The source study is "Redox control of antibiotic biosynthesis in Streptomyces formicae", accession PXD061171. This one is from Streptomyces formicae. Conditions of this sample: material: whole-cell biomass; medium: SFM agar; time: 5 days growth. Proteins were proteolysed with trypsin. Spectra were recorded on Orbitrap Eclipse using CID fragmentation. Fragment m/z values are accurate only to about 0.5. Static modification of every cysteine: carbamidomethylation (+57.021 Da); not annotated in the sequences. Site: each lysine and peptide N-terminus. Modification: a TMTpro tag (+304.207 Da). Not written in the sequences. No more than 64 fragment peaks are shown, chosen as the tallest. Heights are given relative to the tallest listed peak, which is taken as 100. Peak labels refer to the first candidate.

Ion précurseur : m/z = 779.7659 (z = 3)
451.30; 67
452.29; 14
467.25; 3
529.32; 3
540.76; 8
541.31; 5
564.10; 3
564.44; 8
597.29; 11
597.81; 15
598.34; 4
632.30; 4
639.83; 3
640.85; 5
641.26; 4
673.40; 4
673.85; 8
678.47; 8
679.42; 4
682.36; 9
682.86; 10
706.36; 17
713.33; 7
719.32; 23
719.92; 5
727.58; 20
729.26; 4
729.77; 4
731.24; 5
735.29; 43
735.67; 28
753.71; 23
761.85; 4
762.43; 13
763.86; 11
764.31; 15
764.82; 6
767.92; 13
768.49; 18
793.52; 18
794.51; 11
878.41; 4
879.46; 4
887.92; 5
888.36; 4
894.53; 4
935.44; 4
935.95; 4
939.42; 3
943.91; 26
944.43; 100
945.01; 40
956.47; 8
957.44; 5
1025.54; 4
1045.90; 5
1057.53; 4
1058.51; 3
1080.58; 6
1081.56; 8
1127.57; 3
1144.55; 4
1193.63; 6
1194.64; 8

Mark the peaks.
y1 +K 451.30 | y2 +I 564.44 | y3 +N 678.47 | y5 +YD 956.47 | y6 +T 1057.53 | y6++ 529.32 | y7 +S 1144.55 | b5 894.53 | b7 +GE 1080.58 | b8 +L 1193.63 | b8++ 597.81 | b9++ +S 640.85 | b14++ 944.43 | b10-H2O++ 682.36 | b11-H2O++ or y11-H2O++ 763.86 | y4 or b4 793.52 | y1 13C 452.29 | y3 13C 679.42 | y5 13C 957.44 | y6 13C 1058.51

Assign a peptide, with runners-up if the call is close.
VIFETGELSTYDNIK
Estimated confidence: 99%

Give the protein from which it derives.
Deoxyribose-phosphate aldolase (KY5_5046c, A0A291QF07), residues 183 to 197.

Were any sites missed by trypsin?
No, none.

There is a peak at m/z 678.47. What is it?
m/z 678.47 is due to y3, that is, the last 3 residues (NIK), charge 1+.